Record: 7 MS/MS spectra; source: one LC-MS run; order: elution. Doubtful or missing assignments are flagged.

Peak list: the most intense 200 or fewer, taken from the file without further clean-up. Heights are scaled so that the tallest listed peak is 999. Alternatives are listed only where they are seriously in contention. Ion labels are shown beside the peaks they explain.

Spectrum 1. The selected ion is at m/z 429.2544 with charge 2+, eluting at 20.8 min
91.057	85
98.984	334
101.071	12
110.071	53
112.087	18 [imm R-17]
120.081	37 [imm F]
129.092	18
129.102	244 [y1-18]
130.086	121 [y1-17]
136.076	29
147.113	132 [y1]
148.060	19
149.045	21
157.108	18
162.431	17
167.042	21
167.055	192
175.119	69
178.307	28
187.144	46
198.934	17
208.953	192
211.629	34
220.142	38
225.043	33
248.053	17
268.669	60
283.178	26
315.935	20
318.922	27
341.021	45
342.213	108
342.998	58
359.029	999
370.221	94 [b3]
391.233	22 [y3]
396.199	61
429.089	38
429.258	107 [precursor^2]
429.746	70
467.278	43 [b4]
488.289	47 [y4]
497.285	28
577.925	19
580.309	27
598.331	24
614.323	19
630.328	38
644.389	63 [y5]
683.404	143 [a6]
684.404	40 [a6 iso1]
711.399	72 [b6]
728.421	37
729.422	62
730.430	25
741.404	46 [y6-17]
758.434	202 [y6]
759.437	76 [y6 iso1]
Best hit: VNRPPFK
ID confidence: 85%
Runners-up: none of these (15%)
Modifications: none | Molecular formula: C40H64N12O9 | Neutral mass: 856.494 Da | Order not shown by the fragments: P5-F6

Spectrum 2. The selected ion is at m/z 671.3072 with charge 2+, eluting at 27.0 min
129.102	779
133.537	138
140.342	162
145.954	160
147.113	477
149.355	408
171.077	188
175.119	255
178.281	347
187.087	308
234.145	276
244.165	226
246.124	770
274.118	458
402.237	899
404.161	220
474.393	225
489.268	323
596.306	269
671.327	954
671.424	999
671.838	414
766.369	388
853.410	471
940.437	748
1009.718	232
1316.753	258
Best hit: not identified
Neutral mass: 1340.600 Da

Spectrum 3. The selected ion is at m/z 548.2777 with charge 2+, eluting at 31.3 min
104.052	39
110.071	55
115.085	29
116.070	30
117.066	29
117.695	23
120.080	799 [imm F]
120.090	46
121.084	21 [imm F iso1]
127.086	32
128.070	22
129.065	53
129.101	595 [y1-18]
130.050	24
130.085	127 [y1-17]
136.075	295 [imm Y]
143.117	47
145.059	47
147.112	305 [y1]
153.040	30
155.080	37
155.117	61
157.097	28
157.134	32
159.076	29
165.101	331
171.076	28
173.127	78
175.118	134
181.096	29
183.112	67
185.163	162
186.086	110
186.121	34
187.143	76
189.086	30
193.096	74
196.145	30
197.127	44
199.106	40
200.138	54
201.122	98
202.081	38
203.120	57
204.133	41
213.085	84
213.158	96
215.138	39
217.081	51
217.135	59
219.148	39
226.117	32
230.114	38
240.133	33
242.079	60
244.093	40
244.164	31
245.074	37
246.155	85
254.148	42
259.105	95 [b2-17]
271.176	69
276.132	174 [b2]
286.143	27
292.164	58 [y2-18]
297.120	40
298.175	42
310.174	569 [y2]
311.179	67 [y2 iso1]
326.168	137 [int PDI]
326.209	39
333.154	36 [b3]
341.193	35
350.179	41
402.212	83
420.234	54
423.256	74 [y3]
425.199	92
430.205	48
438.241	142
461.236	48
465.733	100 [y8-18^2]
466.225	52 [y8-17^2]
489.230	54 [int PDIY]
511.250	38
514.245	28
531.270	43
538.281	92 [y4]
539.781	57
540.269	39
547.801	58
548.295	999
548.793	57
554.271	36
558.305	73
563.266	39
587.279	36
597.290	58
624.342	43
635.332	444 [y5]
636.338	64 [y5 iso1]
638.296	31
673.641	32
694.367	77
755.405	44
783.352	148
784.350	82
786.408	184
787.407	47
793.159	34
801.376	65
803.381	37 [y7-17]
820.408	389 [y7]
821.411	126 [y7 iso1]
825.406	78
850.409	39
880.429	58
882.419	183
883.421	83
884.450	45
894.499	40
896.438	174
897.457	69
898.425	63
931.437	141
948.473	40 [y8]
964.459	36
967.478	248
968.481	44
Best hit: FQGQPDIYK
ID confidence: 99%
Modifications: none | Molecular formula: C51H74N12O15 | Neutral mass: 1094.541 Da | Order not shown by the fragments: none

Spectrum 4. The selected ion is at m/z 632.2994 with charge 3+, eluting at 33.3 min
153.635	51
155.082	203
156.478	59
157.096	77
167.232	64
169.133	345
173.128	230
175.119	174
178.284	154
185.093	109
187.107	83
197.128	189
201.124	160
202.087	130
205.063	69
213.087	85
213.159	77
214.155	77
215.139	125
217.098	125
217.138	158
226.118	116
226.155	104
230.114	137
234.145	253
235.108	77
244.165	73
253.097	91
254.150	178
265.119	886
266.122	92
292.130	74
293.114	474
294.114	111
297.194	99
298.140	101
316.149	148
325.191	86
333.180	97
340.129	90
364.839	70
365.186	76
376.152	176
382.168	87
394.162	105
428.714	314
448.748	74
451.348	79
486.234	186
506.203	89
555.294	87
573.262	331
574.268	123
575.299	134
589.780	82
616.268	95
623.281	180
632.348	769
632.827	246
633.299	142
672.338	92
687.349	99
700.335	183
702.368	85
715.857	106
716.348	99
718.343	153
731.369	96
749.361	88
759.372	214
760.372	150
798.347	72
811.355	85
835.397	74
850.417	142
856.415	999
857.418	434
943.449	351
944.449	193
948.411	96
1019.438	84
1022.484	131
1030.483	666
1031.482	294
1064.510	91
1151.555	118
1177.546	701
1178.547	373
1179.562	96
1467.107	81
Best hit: unassigned
Neutral mass: 1893.876 Da

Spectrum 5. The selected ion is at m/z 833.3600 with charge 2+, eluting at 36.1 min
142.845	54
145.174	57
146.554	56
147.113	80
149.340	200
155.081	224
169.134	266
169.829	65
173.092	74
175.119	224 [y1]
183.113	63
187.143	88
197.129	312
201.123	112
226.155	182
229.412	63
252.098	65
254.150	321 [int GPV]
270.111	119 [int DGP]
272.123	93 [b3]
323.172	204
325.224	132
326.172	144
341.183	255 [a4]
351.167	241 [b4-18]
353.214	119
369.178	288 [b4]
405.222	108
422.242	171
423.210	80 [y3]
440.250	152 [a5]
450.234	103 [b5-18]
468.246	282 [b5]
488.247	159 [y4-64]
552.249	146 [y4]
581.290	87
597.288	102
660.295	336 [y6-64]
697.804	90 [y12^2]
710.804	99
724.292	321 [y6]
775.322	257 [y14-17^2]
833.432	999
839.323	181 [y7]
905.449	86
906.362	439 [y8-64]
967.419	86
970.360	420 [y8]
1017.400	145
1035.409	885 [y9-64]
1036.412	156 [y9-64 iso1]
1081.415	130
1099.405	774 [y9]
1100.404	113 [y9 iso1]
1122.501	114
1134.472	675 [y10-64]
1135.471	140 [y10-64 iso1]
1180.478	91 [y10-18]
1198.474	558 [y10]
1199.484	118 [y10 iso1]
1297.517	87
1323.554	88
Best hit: VDGPVVEMDGDEM(ox)TR
ID confidence: 99%
Modifications: oxidation on M13 | Molecular formula: C66H108N18O28S2 | Neutral mass: 1664.705 Da | Order not shown by the fragments: V1-G3, G10-D11, M13-T14

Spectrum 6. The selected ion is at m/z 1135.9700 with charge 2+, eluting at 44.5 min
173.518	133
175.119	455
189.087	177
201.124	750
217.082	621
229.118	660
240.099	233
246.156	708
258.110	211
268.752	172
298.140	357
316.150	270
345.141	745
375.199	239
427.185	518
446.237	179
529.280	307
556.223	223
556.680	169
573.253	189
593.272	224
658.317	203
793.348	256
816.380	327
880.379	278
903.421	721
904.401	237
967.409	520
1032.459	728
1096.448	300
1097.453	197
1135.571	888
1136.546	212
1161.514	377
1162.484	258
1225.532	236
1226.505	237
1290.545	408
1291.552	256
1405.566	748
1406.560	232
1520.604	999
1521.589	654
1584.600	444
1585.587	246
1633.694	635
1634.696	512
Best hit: no peptide assigned
Neutral mass: 2269.925 Da

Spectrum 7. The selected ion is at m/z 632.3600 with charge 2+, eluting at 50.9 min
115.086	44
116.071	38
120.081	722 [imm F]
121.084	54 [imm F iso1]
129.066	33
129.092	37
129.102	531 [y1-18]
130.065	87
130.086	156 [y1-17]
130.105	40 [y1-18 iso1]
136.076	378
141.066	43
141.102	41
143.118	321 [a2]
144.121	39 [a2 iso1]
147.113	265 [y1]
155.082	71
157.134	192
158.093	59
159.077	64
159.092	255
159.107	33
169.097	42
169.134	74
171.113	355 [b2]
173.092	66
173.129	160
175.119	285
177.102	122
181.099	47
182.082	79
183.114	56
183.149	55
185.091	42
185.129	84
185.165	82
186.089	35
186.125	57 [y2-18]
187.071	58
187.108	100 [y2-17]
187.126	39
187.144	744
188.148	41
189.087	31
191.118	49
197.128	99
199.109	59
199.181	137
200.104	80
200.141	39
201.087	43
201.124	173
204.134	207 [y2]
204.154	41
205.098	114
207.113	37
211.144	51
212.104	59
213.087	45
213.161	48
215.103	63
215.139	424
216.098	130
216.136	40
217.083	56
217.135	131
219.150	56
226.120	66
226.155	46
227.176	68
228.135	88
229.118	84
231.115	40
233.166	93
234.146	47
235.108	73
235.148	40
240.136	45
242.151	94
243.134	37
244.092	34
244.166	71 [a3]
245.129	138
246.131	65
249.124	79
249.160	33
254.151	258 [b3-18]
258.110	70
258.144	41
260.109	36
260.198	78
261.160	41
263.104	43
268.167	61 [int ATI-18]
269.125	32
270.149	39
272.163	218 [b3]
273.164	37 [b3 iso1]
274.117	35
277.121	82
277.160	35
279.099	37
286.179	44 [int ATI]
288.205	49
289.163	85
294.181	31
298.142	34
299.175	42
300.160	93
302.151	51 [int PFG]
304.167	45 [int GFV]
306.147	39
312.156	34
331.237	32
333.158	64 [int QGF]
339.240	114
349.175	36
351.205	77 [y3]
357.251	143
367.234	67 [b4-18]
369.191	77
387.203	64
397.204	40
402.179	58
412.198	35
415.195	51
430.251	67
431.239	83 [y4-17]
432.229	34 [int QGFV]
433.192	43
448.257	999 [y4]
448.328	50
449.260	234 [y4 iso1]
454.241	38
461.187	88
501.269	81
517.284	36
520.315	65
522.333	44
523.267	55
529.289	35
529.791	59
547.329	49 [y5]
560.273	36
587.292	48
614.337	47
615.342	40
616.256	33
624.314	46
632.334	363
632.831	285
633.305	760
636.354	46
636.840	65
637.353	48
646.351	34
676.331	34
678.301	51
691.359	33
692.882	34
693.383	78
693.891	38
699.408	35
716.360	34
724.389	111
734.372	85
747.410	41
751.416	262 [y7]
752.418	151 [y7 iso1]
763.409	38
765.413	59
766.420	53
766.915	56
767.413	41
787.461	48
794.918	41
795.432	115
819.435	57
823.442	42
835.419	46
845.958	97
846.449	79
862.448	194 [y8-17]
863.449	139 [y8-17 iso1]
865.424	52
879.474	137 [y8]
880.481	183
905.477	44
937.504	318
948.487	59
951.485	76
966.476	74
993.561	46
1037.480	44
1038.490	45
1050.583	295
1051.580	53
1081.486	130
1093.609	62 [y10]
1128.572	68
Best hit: VATIQGFVPFGK
ID confidence: 99%
Modifications: none | Molecular formula: C61H94N14O15 | Neutral mass: 1262.705 Da | Order not shown by the fragments: V1-A2, G6-F7
Further peaks fit a co-eluting peptide: TLLGGVSDYVIK, charge 2, m/z 632.86; its peaks: 215.14 b2, 260.20 y2, 522.33 y4, 724.39 y6, 880.48 y8, 937.50 y9, 1050.58 y10

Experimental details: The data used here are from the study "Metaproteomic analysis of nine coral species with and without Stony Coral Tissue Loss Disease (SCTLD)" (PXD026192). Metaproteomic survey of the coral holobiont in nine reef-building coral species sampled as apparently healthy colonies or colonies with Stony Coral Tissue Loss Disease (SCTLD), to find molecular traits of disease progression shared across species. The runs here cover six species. The sample: organism: Pseudodiploria clivosa; material: coral nubbin (tissue with skeleton). Digestion protease: trypsin. The experiment used Orbitrap Fusion Lumos as its mass spectrometer.